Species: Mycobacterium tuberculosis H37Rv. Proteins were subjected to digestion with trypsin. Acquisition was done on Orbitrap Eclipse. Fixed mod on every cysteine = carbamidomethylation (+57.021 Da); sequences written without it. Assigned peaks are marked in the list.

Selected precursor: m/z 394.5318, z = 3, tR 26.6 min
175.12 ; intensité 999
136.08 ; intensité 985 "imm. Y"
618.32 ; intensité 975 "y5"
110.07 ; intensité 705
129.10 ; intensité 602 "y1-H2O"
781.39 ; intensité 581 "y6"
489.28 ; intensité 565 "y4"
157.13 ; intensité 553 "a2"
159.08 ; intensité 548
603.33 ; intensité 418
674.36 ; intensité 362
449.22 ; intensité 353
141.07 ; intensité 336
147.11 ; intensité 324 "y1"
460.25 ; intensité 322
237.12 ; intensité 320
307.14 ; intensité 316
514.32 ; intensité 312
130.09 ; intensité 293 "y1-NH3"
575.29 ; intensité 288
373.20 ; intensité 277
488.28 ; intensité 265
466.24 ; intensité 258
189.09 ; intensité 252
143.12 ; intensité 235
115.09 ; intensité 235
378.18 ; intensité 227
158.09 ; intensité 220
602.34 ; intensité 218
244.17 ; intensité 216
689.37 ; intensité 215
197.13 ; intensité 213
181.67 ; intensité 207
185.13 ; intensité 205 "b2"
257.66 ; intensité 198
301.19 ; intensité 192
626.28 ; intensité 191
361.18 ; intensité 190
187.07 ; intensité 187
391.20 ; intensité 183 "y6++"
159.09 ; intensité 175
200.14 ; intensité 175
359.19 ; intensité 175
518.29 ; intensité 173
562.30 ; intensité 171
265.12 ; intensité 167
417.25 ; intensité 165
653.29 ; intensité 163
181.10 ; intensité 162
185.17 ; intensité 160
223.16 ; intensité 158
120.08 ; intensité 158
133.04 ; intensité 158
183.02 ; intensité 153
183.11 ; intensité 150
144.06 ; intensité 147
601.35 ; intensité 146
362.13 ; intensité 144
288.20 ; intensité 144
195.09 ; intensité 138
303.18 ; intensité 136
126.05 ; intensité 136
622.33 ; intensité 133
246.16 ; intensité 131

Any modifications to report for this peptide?
None to report.

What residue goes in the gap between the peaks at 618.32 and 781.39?
Delta = 163.07; match: tyrosine (Y) (residue mass 163.06).

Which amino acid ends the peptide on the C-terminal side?
The residue is lysine (K).

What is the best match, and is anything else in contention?
LADTYEGREK
Assignment confidence: firm, 98%

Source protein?
Polyribonucleotide nucleotidyltransferase (pnp, P9WI57), residues 313 to 322.

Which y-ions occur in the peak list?
y1, y4, y5 and y6.

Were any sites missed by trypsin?
Missed cleavage count: 1; located after R8.

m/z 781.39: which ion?
At m/z 781.39 the ion is y6, which denotes the last 6 residues (YEGREK), charge 1+.